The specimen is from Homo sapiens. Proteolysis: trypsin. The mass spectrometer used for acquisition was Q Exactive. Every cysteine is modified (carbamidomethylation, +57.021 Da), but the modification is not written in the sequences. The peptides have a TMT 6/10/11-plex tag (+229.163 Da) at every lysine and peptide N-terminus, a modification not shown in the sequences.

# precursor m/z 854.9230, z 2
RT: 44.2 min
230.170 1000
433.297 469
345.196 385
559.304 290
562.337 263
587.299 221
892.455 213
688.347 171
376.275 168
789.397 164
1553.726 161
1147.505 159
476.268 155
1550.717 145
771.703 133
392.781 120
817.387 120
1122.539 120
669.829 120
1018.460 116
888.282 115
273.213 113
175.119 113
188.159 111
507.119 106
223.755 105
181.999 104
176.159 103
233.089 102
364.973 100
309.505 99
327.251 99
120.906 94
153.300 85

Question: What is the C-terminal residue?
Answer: Lysine, written K.

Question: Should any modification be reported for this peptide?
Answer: No modification to report.

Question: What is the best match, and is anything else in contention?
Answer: {"DGGQTESNEEGK": "99%"}

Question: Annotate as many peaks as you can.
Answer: 376.275 (y1+), 433.297 (y2+), 562.337 (y3+), 892.455 (y6+), 1122.539 (y8+), 345.196 (b1+), 587.299 (b4+), 688.347 (b5+), 817.387 (b6+), 1018.460 (b8+), 1147.505 (b9+), 559.304 (a4+), 789.397 (a6+), 230.170 (whole tag)

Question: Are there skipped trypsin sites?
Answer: There are none.

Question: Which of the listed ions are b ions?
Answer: b1, b4, b5, b6, b8 and b9.